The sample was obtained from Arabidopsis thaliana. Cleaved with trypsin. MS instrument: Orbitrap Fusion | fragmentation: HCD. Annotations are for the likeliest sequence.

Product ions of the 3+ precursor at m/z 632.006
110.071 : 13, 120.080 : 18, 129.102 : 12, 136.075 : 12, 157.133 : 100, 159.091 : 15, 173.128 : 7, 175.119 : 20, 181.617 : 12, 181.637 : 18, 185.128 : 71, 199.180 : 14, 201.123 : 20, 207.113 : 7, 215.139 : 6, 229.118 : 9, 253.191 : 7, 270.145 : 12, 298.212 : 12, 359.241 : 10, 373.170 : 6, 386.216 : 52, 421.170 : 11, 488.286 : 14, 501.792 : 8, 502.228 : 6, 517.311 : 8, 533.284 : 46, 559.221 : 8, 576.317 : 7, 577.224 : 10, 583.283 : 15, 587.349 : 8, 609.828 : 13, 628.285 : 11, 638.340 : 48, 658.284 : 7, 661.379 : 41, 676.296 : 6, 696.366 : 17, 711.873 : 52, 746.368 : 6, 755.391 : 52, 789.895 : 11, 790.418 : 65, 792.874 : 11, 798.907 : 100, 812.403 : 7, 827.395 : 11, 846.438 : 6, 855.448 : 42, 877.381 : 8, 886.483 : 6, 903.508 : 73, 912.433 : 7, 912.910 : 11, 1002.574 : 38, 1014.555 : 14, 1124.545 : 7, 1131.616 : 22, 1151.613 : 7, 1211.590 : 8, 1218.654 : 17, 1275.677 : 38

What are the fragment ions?
120.080 immonium F, 157.133 a2, 173.128 internal IS-28, 175.119 y1, 185.128 b2, 201.123 internal IS, 229.118 internal EV, 298.212 b3, 373.170 internal GSEV, 386.216 y3, 421.170 internal FGSE, 501.792 y8^2+, 533.284 y4, 609.828 y10^2+, 638.340 y11^2+, 661.379 y5, 711.873 y12^2+, 755.391 y13^2+, 789.895 y14-18^2+, 790.418 y6, 798.907 y14^2+, 846.438 y15-18^2+, 855.448 y15^2+, 886.483 y7-17, 903.508 y7, 1002.574 y8, 1131.616 y9, 1218.654 y10, 1275.677 y11

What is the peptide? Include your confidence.
ALISSFGSEVIEKFPNR
Assignment confidence: 0.99

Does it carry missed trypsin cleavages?
missed=1; after K13.

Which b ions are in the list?
b2 and b3.

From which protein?
Protein ABCI7, chloroplastic (ABCI7, Q9LQK7), residues 445 to 461 (not unique: other genes encoding it, 2).